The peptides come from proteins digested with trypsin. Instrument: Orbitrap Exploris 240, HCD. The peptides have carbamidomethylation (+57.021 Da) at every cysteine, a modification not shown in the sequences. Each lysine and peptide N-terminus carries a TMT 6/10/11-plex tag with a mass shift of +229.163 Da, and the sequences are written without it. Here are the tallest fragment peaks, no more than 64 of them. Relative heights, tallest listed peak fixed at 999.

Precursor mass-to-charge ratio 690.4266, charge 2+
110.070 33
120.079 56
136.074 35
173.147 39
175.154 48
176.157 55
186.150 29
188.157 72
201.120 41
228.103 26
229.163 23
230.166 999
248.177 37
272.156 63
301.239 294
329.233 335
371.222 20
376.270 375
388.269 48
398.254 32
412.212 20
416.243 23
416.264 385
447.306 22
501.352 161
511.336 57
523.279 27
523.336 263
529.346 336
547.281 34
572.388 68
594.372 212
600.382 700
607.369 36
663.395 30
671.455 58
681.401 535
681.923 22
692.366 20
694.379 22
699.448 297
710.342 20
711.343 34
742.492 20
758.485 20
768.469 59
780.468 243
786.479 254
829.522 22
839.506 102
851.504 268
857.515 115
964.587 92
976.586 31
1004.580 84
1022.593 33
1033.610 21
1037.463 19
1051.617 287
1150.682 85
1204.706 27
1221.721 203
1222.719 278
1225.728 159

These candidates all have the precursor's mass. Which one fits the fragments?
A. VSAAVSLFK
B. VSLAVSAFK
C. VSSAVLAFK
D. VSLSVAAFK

Candidate B.

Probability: 99%
Annotation:
230.17: intact tag
600.38: b4
681.40: y4
416.26: b2
376.27: y1
529.35: b3
329.23: b1
699.45: b5
301.24: a1
1051.62: y8
851.50: y6
523.34: y2
786.48: b6
780.47: y5
594.37: y3
501.35: a3
857.52: b7
839.51: b7-18
964.59: y7
1004.58: b8
572.39: a4
272.16: internal SLA
768.47: b6-18
671.46: a5
511.34: b3-18
120.08: F immonium
388.27: a2
201.12: internal SL
398.25: b2-18
976.59: a8
663.40: y4-18
829.52: a7
1033.61: y8-18
371.22: internal SLAV
758.49: a6